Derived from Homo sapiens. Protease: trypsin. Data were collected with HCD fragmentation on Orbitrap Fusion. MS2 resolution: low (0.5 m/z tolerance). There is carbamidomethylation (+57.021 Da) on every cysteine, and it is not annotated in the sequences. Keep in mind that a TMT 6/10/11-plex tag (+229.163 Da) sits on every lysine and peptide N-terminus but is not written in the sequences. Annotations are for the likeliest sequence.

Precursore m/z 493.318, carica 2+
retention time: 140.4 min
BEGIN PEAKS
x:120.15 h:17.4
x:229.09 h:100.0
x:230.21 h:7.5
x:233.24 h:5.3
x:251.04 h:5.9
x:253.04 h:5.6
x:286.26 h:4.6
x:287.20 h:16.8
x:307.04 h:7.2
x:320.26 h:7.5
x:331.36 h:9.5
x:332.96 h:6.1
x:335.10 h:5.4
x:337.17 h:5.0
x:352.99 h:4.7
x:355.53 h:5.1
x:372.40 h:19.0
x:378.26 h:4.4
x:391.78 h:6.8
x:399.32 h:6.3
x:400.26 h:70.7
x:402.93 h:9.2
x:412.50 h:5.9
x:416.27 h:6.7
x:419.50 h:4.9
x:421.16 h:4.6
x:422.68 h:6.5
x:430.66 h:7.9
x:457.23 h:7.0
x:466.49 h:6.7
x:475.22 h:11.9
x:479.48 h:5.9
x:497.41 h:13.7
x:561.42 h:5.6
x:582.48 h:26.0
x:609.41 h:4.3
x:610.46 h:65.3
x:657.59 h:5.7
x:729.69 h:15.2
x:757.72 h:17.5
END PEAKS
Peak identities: y2 (229.09), b1 (287.20), b2 (400.26), b3 (497.41), b4 (610.46), b3-H2O (479.48), a2 (372.40), a4 (582.48), immonium F (120.15)
Proposed sequence: GLPLFPL - probable, 95%
Modified residues: only the fixed ones; Monoisotopic mass: 984.6211 Da; Explained intensity: 61%; Bonds covered: 5 of 6; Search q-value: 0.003; Neutral mass: 984.621 Da; Cleavage: one end was not made by the enzyme; Order taken from the database: P6-L7